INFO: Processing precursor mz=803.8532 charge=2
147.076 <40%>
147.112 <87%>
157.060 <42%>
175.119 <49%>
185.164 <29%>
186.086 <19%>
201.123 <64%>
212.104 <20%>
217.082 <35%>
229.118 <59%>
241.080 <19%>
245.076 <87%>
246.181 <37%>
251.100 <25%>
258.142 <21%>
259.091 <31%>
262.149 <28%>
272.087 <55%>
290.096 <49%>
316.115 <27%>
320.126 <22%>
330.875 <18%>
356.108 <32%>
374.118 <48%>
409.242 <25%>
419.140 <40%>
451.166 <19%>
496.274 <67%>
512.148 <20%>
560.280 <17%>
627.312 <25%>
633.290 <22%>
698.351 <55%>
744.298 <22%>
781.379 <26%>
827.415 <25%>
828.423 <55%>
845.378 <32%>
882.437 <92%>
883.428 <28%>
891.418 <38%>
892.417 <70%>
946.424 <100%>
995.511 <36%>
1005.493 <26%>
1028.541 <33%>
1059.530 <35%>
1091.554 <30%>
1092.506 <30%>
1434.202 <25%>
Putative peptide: SSDEELTM(+15.99)AMSYVK
Probability: 99%
Mods: oxidation on M8; Monoisotopic mass: 1605.6902 Da; Explained intensity: 48%; Bonds covered: 11 of 13; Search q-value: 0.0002; From protein: Sequestosome-1 (SQSTM1, Q13501); Location: 78-91; Protein's organism: Homo sapiens; Precursor neutral mass: 1605.692 Da; Stretches of unproven order: S1-D3
Fragment ions: y8 at 946.424 | y8-CH4SO at 882.437 | y1 at 147.112 | y4 at 496.274 | y6 at 698.351 | b3-H2O at 272.087 | b3 at 290.096 | internal-DEE at 374.118 | b2-H2O at 157.060 | a2 at 147.076 | b4 at 419.140 | y2 at 246.181 | y9 at 1059.530 | y7 at 845.378 | internal-DEE-H2O at 356.108 | y3 at 409.242 | y5 at 627.312 | internal-TM(+15.99)A at 320.126 | b7-H2O at 744.298 | internal-TM(+15.99)AM at 451.166

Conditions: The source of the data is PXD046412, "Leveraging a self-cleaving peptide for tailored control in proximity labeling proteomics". The sample derives from Homo sapiens. Recorded for this sample: material: cells; extract: streptavidin pull-down of biotinylated proteins. Protein cleavage by trypsin. Data acquired on Q Exactive HF. Peaks come from MaxQuant's processed lists, in which most multiply charged fragments are given as 1+.